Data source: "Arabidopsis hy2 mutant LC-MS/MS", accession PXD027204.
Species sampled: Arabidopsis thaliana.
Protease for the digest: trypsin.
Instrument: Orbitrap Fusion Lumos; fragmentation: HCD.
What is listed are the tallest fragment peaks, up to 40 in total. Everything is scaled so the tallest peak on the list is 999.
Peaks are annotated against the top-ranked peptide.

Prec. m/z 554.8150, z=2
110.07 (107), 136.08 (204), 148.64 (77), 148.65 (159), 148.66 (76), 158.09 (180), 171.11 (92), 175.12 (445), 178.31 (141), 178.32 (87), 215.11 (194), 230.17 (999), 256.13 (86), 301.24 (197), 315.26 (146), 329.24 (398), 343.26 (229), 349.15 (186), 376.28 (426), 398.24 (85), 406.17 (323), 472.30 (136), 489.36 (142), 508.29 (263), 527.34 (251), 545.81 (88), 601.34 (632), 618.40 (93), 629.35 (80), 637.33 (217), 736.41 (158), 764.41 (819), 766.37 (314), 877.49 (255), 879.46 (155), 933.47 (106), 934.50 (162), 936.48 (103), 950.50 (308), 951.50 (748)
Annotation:
mz,ion
175.12,y1 +R
508.29,y4 +YIG
637.33,y5 +E
766.37,y6 +E
343.26,b1 +[TMT6plex]-I
472.30,b2 +E
601.34,b3 +E
764.41,b4 +Y
877.49,b5 +I
158.09,y1-NH3
215.11,y2-NH3
315.26,a1
736.41,a4
545.81,p-H2O(2+)
171.11,internal IG
136.08,imm. Y
230.17,intact tag
Proposed peptides: {"[TMT6plex]-IEEYIGR": "near certain, 99%"}
Mods: a TMT 6/10/11-plex tag on the N-terminus | Calculated mass: 1107.6127 Da | Precursor mass error: +2.5 ppm | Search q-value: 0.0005 | Residues whose order the peaks leave open: none